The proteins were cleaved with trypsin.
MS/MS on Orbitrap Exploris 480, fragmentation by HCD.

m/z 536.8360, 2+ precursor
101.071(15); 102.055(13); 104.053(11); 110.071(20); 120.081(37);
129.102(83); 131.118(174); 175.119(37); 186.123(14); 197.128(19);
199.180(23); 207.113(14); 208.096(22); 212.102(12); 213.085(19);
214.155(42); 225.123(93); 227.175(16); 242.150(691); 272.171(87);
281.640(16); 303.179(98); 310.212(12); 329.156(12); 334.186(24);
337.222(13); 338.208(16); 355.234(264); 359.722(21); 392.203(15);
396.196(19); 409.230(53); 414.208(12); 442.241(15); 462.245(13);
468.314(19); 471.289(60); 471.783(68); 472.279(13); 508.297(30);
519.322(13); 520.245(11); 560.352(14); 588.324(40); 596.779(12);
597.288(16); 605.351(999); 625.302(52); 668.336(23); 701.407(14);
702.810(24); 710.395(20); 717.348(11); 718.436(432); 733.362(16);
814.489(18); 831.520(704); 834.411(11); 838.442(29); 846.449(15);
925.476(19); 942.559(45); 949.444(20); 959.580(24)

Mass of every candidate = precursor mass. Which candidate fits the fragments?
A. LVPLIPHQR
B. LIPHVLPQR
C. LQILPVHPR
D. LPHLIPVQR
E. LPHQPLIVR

Pick C, LQILPVHPR. Compare the matched b and y ions: 4 for A, 6 for B, 13 for C, 3 for D and 2 for E.

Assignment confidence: 0.99
Peak identities: 101.071: imm Q, 110.071: imm H, 175.119: y1, 197.128: int. PV, 199.180: int. IL-CO, 214.155: a2, 225.123: b2-NH3, 227.175: int. IL, 242.150: b2, 272.171: y2, 303.179: y5++, 310.212: int. LPV, 334.186: int. PVH, 337.222: b3-H2O, 338.208: b3-NH3, 355.234: b3, 359.722: y6++, 392.203: y3-NH3, 409.230: y3, 468.314: b4, 471.783: y8-NH3++, 508.297: y4, 588.324: y5-NH3, 605.351: y5, 701.407: y6-NH3, 718.436: y6, 814.489: y7-NH3, 831.520: y7, 942.559: y8-NH3, 959.580: y8